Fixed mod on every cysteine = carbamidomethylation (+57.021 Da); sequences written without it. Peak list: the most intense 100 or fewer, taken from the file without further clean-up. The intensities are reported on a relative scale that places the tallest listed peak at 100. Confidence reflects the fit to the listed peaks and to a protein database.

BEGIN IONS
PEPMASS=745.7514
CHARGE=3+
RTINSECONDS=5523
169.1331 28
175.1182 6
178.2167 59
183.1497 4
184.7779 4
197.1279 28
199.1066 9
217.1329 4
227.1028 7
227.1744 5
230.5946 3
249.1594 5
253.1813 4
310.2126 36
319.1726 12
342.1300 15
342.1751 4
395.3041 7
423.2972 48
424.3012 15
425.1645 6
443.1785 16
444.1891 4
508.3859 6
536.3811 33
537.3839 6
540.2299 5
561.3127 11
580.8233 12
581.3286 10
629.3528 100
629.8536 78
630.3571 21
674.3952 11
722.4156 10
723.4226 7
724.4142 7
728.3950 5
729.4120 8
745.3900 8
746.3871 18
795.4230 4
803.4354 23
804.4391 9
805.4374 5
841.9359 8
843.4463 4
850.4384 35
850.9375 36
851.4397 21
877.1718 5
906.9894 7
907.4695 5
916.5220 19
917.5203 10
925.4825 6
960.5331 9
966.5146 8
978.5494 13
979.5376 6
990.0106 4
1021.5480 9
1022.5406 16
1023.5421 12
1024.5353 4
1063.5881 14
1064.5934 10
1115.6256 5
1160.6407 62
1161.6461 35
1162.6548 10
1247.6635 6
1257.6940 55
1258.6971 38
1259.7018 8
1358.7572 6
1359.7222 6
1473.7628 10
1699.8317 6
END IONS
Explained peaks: 175.1182 -> y(1); 319.1726 -> y(3); 561.3127 -> y(4); 674.3952 -> y(5); 803.4354 -> y(6); 916.5220 -> y(7); 1063.5881 -> y(8); 1160.6407 -> y(9); 580.8233 -> y(9) 2+; 1257.6940 -> y(10); 629.3528 -> y(10) 2+; 1358.7572 -> y(11); 1473.7628 -> y(12); 850.4384 -> y(14) 2+; 906.9894 -> y(15) 2+; 197.1279 -> b(2); 310.2126 -> b(3); 423.2972 -> b(4); 536.3811 -> b(5); 978.5494 -> b(9); 960.5331 -> b(9)-H2O; 1022.5406 -> b(18)-NH3 2+; 169.1331 -> a(2); 395.3041 -> a(4); 508.3859 -> a(5); 199.1066 -> int(TP); 227.1028 -> int(PE); 227.1744 -> int(IL); 342.1300 -> int(PED); 443.1785 -> int(PEDT); 540.2299 -> int(PEDTP); 424.3012 -> b(4) isotope; 537.3839 -> b(5) isotope; 581.3286 -> y(9) 2+ isotope; 629.8536 -> y(10) 2+ isotope; 630.3571 -> y(10) 2+ 2nd isotope; 804.4391 -> y(6) isotope; 805.4374 -> y(6) 2nd isotope; 850.9375 -> y(14) 2+ isotope; 851.4397 -> y(14) 2+ 2nd isotope; 917.5203 -> y(7) isotope; 1064.5934 -> y(8) isotope; 1161.6461 -> y(9) isotope; 1162.6548 -> y(9) 2nd isotope; 1258.6971 -> y(10) isotope; 1259.7018 -> y(10) 2nd isotope
Candidate: PVILLPEDTPPFLELK(gg)GSR
Estimated probability: 0.99
Next best: none
PTMs: a diglycine remnant of ubiquitin on K16
Molecular formula: C103H167N25O30
Theoretical neutral mass: 2234.2311 Da
Backbone bonds with an ion: 15 of 18
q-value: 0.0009
Taxon: Homo sapiens
Residues the ladder does not order: P1-V2, P6-E7, G17-S18

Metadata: The sample comes from Homo sapiens. Sample conditions: strain: HEK293T; material: cells; genotype: mysterin RING finger mutant (H4014N) overexpression; extract: K-ε-GG ubiquitin remnant peptide enrichment. Protein cleavage by trypsin. MS2 spectra: HCD, acquired on Orbitrap Fusion Lumos.